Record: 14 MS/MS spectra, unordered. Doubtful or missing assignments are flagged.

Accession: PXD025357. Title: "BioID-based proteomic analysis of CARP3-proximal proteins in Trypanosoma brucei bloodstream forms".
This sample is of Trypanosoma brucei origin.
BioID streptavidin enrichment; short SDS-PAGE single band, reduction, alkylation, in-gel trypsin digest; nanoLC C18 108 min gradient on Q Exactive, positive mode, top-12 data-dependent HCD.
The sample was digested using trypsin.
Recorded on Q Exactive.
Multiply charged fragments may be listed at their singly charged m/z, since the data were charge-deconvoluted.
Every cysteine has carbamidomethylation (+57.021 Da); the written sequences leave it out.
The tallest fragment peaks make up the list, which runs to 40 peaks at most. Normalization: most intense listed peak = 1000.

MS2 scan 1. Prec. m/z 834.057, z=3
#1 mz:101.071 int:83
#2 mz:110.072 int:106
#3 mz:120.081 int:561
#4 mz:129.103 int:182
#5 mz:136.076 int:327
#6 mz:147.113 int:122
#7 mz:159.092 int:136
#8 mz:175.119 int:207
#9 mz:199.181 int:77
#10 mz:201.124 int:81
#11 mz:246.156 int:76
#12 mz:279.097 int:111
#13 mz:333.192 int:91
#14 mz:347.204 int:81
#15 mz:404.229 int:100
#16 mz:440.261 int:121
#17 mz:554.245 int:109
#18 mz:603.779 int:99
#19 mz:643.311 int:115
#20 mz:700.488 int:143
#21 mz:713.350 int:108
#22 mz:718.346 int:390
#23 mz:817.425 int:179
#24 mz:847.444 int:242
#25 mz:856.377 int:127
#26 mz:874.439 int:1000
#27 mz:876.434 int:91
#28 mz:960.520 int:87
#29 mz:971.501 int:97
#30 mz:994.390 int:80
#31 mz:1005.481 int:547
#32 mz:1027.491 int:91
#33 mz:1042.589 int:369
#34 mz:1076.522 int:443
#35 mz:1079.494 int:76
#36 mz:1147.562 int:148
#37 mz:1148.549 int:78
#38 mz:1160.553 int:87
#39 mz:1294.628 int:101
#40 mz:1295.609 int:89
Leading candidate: EGKQEDFCIVFAAMGVNQETAR
Chance of being right: 99%
Modifications: only the fixed ones | Formula: C106H166N30O36S2 | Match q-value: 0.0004 | Source protein: Vacuolar proton pump subunit B (Tb11.01.3560, Q383B1) | Taxon: Trypanosoma brucei | Measured neutral mass: 2499.149 Da
Annotated peaks:
101.07: Imm-Q
120.08: Imm-F
175.12: y1
246.16: y2
347.20: y3
554.25: b9 2+
603.78: b10 2+
718.35: y6
817.43: y7
874.44: y8
994.39: b8
1005.48: y9
1076.52: y10
1147.56: y11
1148.55: y20-H2O 2+
1294.63: y12

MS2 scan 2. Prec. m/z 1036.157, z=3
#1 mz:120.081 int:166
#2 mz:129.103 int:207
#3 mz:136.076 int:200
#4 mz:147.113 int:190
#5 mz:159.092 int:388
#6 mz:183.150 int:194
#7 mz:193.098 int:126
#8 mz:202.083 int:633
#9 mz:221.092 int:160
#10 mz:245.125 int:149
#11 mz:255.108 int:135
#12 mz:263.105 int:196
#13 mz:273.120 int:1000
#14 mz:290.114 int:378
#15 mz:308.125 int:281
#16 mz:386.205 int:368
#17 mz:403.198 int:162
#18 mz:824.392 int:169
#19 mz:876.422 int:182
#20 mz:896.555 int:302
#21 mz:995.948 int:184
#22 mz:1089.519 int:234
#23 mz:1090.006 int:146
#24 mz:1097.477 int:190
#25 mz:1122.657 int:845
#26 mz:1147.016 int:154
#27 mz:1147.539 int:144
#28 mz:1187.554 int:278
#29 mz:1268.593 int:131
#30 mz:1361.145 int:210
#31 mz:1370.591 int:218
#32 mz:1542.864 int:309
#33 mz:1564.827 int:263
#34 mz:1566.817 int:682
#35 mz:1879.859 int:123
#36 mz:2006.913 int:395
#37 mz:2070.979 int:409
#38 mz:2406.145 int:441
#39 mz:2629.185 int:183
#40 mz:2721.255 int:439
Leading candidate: NSAIWELDGLQEGPILASDASDENYRDK
Chance of being right: 90%
Modifications: none | Formula: C133H204N36O50 | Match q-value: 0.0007 | Source protein: Ubiquitin carboxyl-terminal hydrolase (Tb11.02.2800, Q385Q4) | Taxon: Trypanosoma brucei | Measured neutral mass: 3105.449 Da
Annotated peaks:
129.10: y1-H2O
136.08: Imm-Y
147.11: y1
159.09: Imm-W
202.08: b2
245.13: a3
255.11: b3-H2O
273.12: b3
386.21: b4
824.39: y6
995.95: y18-NH3 2+
1089.52: y20 2+
1097.48: y9
1361.15: y24 2+
1370.59: y12
1879.86: y17
2406.15: y22
2721.26: y24

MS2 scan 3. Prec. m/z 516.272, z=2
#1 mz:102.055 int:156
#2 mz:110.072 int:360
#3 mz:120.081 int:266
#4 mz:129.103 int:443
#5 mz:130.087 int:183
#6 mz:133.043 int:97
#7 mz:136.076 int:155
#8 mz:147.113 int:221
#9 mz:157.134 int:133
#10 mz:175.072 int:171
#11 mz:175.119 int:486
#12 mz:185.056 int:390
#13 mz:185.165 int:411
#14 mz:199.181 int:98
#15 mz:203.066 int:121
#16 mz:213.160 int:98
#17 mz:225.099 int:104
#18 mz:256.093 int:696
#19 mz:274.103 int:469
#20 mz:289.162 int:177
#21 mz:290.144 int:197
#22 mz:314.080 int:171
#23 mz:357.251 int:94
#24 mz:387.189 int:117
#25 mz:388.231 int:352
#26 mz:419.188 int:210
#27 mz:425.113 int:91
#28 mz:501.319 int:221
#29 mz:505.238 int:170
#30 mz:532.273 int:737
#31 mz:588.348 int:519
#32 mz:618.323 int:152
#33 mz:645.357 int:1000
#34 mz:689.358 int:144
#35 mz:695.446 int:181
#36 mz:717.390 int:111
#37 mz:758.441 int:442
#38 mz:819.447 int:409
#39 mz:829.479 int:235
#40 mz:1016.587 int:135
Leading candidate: DSALLLEDR
Chance of being right: 99%
Modifications: none | Formula: C43H74N12O17 | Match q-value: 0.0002 | Source protein: Paraflagellar rod component (25N14.185, Q586J7) | Taxon: Trypanosoma brucei | Measured neutral mass: 1030.529 Da
Annotated peaks:
102.06: Imm-E
175.07: a2
175.12: y1
185.06: b2-H2O
203.07: b2
256.09: b3-H2O
274.10: b3
290.14: y2
387.19: b4
419.19: y3
532.27: y4
645.36: y5
758.44: y6
829.48: y7

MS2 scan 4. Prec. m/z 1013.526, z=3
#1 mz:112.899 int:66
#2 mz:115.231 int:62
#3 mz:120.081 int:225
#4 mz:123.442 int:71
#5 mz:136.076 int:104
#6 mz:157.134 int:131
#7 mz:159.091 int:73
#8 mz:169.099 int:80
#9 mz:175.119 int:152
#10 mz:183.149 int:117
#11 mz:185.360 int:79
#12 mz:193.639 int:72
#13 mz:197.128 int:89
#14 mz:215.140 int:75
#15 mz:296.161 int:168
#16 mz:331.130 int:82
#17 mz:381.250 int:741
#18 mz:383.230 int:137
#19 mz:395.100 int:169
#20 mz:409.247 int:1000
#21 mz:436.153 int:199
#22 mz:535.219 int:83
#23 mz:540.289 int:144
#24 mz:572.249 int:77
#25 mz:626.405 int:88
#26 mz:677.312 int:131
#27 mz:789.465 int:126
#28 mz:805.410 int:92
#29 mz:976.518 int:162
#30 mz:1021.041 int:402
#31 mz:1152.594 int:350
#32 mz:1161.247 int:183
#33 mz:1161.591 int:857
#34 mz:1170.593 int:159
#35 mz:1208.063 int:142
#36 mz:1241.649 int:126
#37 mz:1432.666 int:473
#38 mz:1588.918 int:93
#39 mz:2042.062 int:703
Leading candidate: (pyro)-QIAIMGTGTAAPITALIFDGHSVIGASETGR
Chance of being right: 90%
Modifications: cyclisation to pyroglutamate on the N-terminus | Formula: C133H216N36O43S | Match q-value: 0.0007 | Source protein: Uncharacterized protein (Tb08.12O16.170, Q57YG9) | Taxon: Trypanosoma brucei | Measured neutral mass: 3037.556 Da
Annotated peaks:
120.08: Imm-F
169.10: int. AP
175.12: y1
197.13: a2
215.14: int. IT
296.16: b3
381.25: a4
383.23: int. APIT
409.25: b4
540.29: b5
677.31: y7
976.52: y10
1021.04: y20 2+
1152.59: y12-H2O
1170.59: y12
1241.65: y26-NH3 2+
1432.67: y14

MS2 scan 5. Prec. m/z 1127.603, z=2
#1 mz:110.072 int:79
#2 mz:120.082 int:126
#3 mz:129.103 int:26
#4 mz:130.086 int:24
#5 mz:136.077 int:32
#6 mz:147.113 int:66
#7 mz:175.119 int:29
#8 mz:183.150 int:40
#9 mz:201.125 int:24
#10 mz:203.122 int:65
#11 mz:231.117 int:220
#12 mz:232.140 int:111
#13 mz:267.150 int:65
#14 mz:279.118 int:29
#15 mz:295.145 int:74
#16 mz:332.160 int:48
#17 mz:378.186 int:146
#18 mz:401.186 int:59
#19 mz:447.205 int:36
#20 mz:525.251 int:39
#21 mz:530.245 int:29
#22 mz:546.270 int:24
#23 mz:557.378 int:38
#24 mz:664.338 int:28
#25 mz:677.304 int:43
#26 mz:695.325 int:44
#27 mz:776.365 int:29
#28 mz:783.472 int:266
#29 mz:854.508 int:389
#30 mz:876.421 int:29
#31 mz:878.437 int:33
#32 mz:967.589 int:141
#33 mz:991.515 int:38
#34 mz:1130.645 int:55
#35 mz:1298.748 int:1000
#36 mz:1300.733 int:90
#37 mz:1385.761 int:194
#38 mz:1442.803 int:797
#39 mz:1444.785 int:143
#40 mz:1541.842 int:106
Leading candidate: VMFFSTVGSPAYIAPEVLIGR
Chance of being right: 99%
Modifications: none | Formula: C106H164N24O28S | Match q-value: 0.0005 | Source protein: non-specific serine/threonine protein kinase (Tb10.70.2260, Q38BA7) | Taxon: Trypanosoma brucei | Measured neutral mass: 2253.191 Da
Annotated peaks:
120.08: Imm-F
136.08: Imm-Y
175.12: y1
201.13: int. TV
203.12: a2
231.12: b2
232.14: y2
267.15: int. FF-CO
279.12: int. MF
295.15: int. FF
332.16: int. PAY
378.19: b3
525.25: b4
557.38: y5
695.33: b6-H2O
783.47: y7
854.51: y8
967.59: y9
1130.65: y10
1298.75: y12
1385.76: y13
1442.80: y14
1541.84: y15

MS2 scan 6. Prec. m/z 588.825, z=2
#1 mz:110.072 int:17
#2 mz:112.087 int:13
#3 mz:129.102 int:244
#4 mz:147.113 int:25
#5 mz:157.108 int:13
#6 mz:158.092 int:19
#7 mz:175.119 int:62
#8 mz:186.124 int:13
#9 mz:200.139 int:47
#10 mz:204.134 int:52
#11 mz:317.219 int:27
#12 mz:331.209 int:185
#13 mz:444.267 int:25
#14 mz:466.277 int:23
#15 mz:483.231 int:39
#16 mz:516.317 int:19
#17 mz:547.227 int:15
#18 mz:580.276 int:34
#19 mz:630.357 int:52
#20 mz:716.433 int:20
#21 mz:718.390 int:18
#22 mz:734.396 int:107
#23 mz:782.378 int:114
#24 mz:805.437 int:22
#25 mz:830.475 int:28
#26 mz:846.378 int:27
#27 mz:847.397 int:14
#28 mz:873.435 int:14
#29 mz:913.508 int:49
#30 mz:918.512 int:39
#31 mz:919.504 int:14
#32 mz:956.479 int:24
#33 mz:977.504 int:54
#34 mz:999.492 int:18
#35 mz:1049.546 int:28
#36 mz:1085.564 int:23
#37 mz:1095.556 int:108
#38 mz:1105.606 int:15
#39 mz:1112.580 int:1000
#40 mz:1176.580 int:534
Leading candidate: AKM(ox)NSLAQLGK
Chance of being right: 90%
Modifications: oxidation on M3 | Formula: C49H89N15O16S | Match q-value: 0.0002 | Source protein: Fructose-bisphosphate aldolase, glycosomal (ALD, P07752) | Taxon: Trypanosoma brucei | Measured neutral mass: 1175.635 Da
Annotated peaks:
129.10: y1-H2O
147.11: y1
186.12: y2-H2O
200.14: b2
204.13: y2
317.22: y3
516.32: y5
716.43: y7
830.48: y8
913.51: y9-CH4SO
956.48: b9-NH3
977.50: y9
1105.61: y10

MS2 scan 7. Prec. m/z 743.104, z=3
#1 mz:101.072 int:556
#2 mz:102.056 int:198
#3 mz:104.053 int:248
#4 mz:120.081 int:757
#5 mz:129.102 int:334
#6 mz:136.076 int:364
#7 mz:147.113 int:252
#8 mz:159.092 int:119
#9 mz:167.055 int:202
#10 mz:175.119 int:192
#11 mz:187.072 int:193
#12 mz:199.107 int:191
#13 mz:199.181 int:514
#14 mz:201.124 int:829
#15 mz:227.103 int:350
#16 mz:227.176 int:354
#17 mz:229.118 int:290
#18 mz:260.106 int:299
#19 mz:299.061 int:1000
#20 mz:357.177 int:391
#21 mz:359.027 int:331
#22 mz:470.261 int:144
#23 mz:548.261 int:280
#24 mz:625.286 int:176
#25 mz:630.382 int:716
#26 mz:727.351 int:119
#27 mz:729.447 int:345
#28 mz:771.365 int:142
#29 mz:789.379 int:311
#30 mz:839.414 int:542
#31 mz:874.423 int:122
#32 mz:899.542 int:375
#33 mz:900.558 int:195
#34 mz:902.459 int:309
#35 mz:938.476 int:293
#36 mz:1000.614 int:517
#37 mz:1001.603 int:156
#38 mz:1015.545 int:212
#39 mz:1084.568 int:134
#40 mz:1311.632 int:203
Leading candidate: IIPAM(ox)VTTTALVTGLVGIEALK
Chance of being right: 90%
Modifications: oxidation on M5 | Formula: C101H179N23O30S | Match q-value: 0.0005 | Source protein: Ubiquitin-activating enzyme E1, putative (Tb08.26A17.680, Q57XC5) | Taxon: Trypanosoma brucei | Measured neutral mass: 2226.290 Da
Annotated peaks:
102.06: Imm-E
104.05: Imm-M
129.10: y1-H2O
147.11: y1
199.18: a2
227.18: b2
630.38: y6
729.45: y7
899.54: y9
1000.61: y10
1015.55: b10

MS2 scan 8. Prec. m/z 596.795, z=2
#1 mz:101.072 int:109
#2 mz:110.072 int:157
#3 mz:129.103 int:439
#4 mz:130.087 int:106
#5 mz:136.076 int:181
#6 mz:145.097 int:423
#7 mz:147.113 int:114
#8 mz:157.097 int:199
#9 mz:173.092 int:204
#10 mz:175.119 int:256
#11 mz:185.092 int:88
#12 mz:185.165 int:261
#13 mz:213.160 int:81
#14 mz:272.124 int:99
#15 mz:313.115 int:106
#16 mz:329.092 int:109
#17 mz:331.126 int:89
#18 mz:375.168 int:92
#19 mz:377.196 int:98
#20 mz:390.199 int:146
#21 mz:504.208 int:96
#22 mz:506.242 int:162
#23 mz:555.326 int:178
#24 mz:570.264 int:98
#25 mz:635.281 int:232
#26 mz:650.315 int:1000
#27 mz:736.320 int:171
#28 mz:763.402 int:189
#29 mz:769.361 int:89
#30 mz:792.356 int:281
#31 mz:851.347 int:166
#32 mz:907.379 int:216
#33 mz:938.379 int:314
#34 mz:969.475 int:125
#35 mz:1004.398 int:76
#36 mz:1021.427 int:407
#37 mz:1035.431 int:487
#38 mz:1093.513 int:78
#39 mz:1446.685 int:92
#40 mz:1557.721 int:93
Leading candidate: VGDSAIPYNEK
Chance of being right: 99%
Modifications: none | Formula: C52H81N13O19 | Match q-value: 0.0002 | Source protein: Dynein heavy chain, putative (Tb11.01.0390, Q384K3) | Taxon: Trypanosoma brucei | Measured neutral mass: 1191.575 Da
Annotated peaks:
129.10: a2
130.09: y1-NH3
136.08: Imm-Y
147.11: y1
157.10: b2
272.12: b3
331.13: int. GDSA
375.17: int. PYN
390.20: y3
504.21: int. PYNE
650.32: y5
763.40: y6
1093.51: y10

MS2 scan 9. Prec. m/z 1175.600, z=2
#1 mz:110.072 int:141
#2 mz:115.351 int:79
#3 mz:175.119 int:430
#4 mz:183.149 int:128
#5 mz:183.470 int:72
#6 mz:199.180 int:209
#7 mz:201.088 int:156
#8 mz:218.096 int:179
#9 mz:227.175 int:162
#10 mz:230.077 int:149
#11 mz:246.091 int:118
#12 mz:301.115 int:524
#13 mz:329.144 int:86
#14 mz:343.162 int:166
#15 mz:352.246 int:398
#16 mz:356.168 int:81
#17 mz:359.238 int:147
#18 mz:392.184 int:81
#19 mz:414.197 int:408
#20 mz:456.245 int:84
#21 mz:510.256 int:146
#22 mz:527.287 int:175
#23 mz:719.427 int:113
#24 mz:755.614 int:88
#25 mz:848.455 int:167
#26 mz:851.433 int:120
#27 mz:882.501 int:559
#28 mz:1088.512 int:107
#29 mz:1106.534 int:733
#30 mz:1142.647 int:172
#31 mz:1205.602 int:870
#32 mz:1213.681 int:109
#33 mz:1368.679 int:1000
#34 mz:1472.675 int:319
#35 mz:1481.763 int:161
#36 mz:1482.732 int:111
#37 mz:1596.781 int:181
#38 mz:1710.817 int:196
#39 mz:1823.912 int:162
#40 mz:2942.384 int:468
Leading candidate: LINDALNDLYVEEENFVALR
Chance of being right: 99%
Modifications: none | Formula: C105H164N26O35 | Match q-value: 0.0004 | Source protein: Clathrin heavy chain (Tb10.70.0830, Q38B01) | Taxon: Trypanosoma brucei | Measured neutral mass: 2349.185 Da
Annotated peaks:
175.12: y1
199.18: a2
227.18: b2
230.08: int. ND
301.12: int. NDA
343.16: int. IND
359.24: y3
392.18: int. DLY
414.20: int. INDA
456.25: b4
510.26: b5-NH3
527.29: b5
719.43: y6
848.46: y7
851.43: b8-H2O
1106.53: y9
1205.60: y10
1368.68: y11
1481.76: y12
1596.78: y13
1710.82: y14
1823.91: y15

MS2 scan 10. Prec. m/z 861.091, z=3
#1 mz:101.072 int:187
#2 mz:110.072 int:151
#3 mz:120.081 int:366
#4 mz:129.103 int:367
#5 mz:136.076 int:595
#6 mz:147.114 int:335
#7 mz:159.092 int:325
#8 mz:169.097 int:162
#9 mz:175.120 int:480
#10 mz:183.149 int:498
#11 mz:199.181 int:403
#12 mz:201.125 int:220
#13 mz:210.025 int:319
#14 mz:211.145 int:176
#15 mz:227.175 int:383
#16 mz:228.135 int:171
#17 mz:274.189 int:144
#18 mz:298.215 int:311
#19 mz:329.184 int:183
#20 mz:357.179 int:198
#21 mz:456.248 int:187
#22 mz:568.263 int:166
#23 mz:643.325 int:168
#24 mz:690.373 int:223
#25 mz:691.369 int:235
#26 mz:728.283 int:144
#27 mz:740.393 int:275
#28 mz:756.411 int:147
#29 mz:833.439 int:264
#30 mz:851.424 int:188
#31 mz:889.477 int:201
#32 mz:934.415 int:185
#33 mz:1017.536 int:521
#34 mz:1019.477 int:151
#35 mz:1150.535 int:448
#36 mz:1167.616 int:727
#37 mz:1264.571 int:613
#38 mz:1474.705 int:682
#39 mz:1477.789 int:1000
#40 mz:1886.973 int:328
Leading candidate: KTDEVIFPM(ox)SWDVGAAQSTDVLR
Chance of being right: 60%
Measured neutral mass: 2580.251 Da
Annotated peaks:
101.07: Imm-Q
120.08: Imm-F
159.09: Imm-W
175.12: y1
833.44: b7
889.48: y8
1017.54: y10

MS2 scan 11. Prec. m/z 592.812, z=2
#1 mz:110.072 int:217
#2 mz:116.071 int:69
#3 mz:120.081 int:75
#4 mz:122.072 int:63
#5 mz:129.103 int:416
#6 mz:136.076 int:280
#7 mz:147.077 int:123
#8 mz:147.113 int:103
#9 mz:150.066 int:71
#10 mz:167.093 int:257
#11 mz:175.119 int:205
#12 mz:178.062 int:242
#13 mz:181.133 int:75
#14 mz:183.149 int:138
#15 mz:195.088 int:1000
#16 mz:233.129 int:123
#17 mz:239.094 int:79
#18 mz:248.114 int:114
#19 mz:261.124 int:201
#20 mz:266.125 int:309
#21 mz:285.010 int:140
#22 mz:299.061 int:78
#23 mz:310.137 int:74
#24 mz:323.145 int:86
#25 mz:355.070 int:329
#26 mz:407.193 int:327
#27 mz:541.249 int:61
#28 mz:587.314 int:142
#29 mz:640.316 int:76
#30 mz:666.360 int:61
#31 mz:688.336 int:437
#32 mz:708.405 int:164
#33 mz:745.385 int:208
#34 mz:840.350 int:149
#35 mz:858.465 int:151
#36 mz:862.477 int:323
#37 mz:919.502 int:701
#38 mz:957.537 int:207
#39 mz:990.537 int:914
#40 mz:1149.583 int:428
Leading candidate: GHAGPVYSIQR
Chance of being right: 99%
Modifications: none | Formula: C52H81N17O15 | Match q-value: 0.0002 | Source protein: Uncharacterized protein (Tb11.18.0003, Q386T2) | Taxon: Trypanosoma brucei | Measured neutral mass: 1183.609 Da
Annotated peaks:
110.07: Imm-H
136.08: Imm-Y
167.09: a2
175.12: y1
195.09: b2
248.11: b3-H2O
266.13: b3
323.15: b4
666.36: y5
862.48: y7
919.50: y8
990.54: y9

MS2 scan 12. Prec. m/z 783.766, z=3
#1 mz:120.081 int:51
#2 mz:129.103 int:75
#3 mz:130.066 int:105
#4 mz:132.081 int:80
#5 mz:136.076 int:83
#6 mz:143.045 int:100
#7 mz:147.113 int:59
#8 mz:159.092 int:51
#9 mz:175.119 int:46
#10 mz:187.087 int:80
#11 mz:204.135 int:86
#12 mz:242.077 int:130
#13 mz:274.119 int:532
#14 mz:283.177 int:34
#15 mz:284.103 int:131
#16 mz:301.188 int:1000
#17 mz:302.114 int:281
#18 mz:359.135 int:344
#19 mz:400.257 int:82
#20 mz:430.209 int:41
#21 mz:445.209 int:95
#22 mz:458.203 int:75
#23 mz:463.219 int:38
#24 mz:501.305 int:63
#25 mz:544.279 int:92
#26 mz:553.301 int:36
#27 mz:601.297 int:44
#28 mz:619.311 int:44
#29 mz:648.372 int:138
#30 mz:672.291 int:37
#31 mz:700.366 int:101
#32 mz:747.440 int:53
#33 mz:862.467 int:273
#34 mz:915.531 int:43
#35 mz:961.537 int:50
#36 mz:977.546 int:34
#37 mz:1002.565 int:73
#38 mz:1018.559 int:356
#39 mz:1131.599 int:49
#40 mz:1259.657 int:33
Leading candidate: HLKEEVQLLQESGSIVADVVR
Chance of being right: 90%
Modifications: none | Formula: C102H173N29O34 | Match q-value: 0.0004 | Source protein: Proteasome regulatory ATPase subunit 6 (Tb10.6k15.0580, Q38A02) | Taxon: Trypanosoma brucei | Measured neutral mass: 2348.276 Da
Annotated peaks:
175.12: y1
619.31: b5-H2O
915.53: y9
977.55: b8
1002.57: y10
1131.60: y11
1259.66: y12

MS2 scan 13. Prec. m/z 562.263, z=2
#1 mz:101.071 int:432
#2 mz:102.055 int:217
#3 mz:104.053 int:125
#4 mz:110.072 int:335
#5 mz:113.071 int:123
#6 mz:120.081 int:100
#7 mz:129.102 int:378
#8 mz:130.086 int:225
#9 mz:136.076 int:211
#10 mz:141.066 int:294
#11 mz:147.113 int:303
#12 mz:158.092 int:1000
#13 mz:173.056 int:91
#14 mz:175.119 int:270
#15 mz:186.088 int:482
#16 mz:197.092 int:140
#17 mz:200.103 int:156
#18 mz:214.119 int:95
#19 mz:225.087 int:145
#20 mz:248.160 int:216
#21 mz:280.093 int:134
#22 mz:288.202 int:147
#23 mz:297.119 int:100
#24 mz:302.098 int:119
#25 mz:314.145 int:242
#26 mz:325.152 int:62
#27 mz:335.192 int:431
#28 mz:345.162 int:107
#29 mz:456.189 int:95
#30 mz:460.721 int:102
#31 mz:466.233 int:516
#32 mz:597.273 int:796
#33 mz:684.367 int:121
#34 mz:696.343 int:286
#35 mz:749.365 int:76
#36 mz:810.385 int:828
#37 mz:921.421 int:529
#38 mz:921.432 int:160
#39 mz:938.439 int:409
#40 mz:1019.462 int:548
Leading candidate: NAQNVMMSTK
Chance of being right: 99%
Modifications: none | Formula: C44H78N14O16S2 | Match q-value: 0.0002 | Source protein: Archaic translocase outer mitochondrial membrane 40 (Tb09.211.1240, Q38E31) | Taxon: Trypanosoma brucei | Measured neutral mass: 1122.511 Da
Annotated peaks:
101.07: Imm-Q
104.05: Imm-M
129.10: y1-H2O
130.09: y1-NH3
147.11: y1
158.09: a2
186.09: b2
200.10: int. AQ
214.12: int. NV
248.16: y2
297.12: b3-NH3
314.15: b3
335.19: y3
460.72: y8-H2O 2+
466.23: y4
597.27: y5
696.34: y6
810.39: y7
921.42: y8-NH3
938.44: y8

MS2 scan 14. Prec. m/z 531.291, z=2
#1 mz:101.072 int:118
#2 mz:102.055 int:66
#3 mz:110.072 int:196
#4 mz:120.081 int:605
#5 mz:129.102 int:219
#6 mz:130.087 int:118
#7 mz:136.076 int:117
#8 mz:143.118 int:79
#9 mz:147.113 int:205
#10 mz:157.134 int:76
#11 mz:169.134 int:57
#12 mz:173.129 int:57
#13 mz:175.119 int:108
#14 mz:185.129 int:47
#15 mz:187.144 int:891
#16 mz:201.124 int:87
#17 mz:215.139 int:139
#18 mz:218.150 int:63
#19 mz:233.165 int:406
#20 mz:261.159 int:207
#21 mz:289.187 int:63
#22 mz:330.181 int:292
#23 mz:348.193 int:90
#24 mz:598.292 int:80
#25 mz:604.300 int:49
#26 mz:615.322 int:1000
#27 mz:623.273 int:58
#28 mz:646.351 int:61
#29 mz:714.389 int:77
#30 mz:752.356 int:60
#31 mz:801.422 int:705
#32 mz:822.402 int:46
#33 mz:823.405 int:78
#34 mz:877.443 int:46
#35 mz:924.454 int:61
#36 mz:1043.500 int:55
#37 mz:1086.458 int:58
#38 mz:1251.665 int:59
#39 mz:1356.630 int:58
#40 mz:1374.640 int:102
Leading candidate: FLSVPQQSR
Chance of being right: 99%
Modifications: none | Formula: C47H76N14O14 | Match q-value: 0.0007 | Measured neutral mass: 1060.567 Da
Annotated peaks:
101.07: Imm-Q
120.08: Imm-F
173.13: int. LS-CO
175.12: y1
201.12: int. LS
233.17: a2
261.16: b2
330.18: b3-H2O
348.19: b3
598.29: y5-NH3
615.32: y5
714.39: y6
801.42: y7